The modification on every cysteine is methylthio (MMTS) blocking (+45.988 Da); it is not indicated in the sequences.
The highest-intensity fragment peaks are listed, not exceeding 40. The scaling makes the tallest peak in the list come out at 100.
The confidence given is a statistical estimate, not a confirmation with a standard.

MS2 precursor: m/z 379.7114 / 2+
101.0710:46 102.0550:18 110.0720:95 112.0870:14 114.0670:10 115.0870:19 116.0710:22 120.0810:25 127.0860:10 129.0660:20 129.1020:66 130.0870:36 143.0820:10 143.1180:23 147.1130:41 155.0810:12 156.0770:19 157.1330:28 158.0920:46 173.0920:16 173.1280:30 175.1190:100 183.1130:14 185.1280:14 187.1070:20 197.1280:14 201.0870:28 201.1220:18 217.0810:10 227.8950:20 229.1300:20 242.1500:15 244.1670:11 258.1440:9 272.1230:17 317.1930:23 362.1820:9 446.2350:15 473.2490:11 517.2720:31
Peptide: GALAEAAR (prob. 99%)
Modified residues: none | Chemical formula: C31H55N11O11 | Calculated monoisotopic mass: 757.4083 Da | Intensity explained: 36% | Backbone bonds with an ion: 5 of 7 | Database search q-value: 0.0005 | Source protein: Proline-rich AKT1 substrate 1 (AKT1S1, Q96B36) | Species: Homo sapiens | Measured neutral mass: 757.408 Da | Residues the ladder does not order: G1-A2
What each peak is: 101.0710 a2 | 102.0550 immonium E | 112.0870 immonium R-NH3 | 129.0660 b2 | 158.0920 y1-NH3 | 175.1190 y1 | 229.1300 y2-NH3 | 242.1500 b3 | 272.1230 AEA internal | 317.1930 y3 | 446.2350 y4 | 517.2720 y5

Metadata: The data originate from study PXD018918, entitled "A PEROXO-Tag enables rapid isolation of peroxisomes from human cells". The sample was obtained from Homo sapiens. Sample conditions: strain: HEK293T; material: whole-cell lysate; extract: none (whole-cell digest); pool: Control-PEROXO and HA-PEROXO cells combined, high pH fractionated. The enzyme used for digestion was trypsin. Instrument used: Q Exactive HF-X.